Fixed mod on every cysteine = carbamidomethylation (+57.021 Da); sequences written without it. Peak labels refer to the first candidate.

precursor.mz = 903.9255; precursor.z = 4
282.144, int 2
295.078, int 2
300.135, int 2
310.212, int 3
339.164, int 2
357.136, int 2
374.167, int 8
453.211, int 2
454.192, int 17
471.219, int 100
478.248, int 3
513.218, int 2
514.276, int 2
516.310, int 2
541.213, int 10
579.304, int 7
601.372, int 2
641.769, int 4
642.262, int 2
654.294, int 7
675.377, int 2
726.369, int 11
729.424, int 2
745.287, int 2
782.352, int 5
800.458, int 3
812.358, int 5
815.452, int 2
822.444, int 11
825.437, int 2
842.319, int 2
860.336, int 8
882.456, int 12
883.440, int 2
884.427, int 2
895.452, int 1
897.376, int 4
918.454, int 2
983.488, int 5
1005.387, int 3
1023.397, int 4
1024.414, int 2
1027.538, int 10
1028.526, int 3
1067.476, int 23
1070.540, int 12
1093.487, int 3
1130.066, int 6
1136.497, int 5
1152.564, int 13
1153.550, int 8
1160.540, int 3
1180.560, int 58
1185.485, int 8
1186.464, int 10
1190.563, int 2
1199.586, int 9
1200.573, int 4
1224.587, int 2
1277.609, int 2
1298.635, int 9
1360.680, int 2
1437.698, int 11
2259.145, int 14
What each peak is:
374.167	y4
471.219	y5 +P
295.078	b2 +M(ox)M(ox)
541.213	b4 +FV
654.294	b5 +L
782.352	b6 +Q
897.376	b7 +D
1185.485	b9 +CQ
357.136	y4-NH3
453.211	y5-H2O
454.192	y5-NH3
513.218	a4
282.144	internal-PPS
310.212	internal-PLV
339.164	internal-PPSG
Possible sequences:
- M(ox)M(ox)FVLQDCQPLVVGGQEYKEDLGTNSGLPPSGN [0.90]
Elemental formula: C154H242N40O54S3
Error: +4.1 ppm
Bond coverage: 8 of 32
Protein: Cupin type-2 domain-containing protein (SMACR_03348, A0A8S8ZK08)
Taxon: Sordaria macrospora
Order not fixed by the main ion series: F3-V4, C8-Q9, P10-L28, P30-N33

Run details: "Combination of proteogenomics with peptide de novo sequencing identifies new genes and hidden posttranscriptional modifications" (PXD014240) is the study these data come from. The origin of the sample is Sordaria macrospora. The sample: strain: R19027 (wild type); genotype: wild type; genome: PRJNA391581; material: mycelium; time: 7 days; medium: BMM liquid medium; method: trypsin digestion, pH 8. Proteins were proteolysed with trypsin.